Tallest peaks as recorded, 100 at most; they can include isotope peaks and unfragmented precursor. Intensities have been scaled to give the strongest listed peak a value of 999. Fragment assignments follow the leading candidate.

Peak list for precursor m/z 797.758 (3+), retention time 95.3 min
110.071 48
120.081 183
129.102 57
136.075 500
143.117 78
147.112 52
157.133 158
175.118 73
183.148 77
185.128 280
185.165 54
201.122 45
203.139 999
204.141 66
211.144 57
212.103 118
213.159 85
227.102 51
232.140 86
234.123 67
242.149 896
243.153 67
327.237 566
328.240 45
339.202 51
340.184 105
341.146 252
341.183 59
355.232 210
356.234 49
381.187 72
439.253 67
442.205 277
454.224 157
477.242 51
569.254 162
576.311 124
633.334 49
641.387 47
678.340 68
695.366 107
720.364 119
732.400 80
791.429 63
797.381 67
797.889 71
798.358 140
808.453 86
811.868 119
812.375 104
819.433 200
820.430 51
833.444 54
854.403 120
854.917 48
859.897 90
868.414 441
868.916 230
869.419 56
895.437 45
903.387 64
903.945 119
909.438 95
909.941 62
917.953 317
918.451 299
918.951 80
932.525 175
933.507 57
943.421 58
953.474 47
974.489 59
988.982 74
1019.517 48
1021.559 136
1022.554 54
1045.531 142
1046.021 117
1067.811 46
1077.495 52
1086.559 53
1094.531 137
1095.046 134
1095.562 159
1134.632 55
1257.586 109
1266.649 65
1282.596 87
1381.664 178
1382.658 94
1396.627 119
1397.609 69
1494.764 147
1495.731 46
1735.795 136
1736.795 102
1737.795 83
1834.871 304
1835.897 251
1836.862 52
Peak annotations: 110.071 = immonium H, 136.075 = immonium Y, 157.133 = a2, 185.128 = b2, 203.139 = y2, 204.141 = y2 isotope, 242.149 = b3, 243.153 = b3 isotope, 327.237 = a4, 328.240 = a4 isotope, 340.184 = int. PEL, 341.146 = int. PNE, 355.232 = b4, 356.234 = b4 isotope, 381.187 = int. SGVH, 439.253 = y8++, 454.224 = int. LPNE, 477.242 = int. HPEL, 569.254 = int. PNEID, 641.387 = y6, 678.340 = b7-NH3, 695.366 = b7, 791.429 = b8-NH3, 808.453 = b8, 988.982 = b19++, 1021.559 = y10, 1022.554 = y10 isotope, 1045.531 = b20++, 1077.495 = b11-NH3, 1086.559 = b21-NH3++, 1094.531 = b11, 1095.046 = b21++, 1095.562 = y21-NH3++, 1134.632 = y11, 1257.586 = b12
Proposed peptides:
1. ALGLPNEIDGNYLSGVHPELVLA, 0.99
Chemical formula: C108H171N27O34
Calculated mass: 2390.2482 Da
Share of listed intensity explained: 47%
Protein: Thiamine thiazole synthase, chloroplastic (THI1, A0A176WS53)
Location: 327-349
Protein's organism: Marchantia polymorpha
Specificity: one end was not made by the enzyme
Residues whose order the peaks leave open: A1-L2, P5-E7, D9-N11, S14-G15, V16-H17, P18-E19, L22-A23

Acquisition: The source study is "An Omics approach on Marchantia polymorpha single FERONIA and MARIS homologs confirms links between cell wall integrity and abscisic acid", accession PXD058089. The biological source of the sample is Marchantia polymorpha. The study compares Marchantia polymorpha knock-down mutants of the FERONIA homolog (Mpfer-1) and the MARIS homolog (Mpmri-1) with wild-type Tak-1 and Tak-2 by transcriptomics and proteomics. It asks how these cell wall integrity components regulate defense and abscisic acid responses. Sample conditions: run type: fraction series; material: thallus with rhizoids; pooled conditions: Tak-1, Tak-2, Mpfer-1, Mpmri-1; extract: strong cation exchange fractionation; fraction: SCX fraction 7. The enzyme used for digestion was trypsin. Acquisition: HCD on Q Exactive Plus.